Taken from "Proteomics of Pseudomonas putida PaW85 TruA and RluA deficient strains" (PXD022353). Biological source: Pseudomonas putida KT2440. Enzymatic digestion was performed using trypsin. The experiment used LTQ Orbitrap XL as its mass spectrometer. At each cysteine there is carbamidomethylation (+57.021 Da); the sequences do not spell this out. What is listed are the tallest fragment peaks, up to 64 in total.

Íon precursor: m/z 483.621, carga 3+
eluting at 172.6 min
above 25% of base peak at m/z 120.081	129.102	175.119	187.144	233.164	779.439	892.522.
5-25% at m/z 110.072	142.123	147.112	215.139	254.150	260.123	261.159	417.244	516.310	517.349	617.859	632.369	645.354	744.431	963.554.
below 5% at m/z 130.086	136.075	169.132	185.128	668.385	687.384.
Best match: ITGTLALFDITKR - 0.50 / LTGTLALFDITKR - 0.50
Annotated peaks (first sequence):
imm F 120.081
y1 175.119
LA internal 185.128
a2 187.144
b2 215.139
LF-CO internal 233.164
b3-H2O 254.150
TGT internal 260.123
LF internal 261.159
y4 517.349
y11++ 617.859
y5 632.369
y12++ 668.385
y6 779.439
y7 892.522
y8 963.554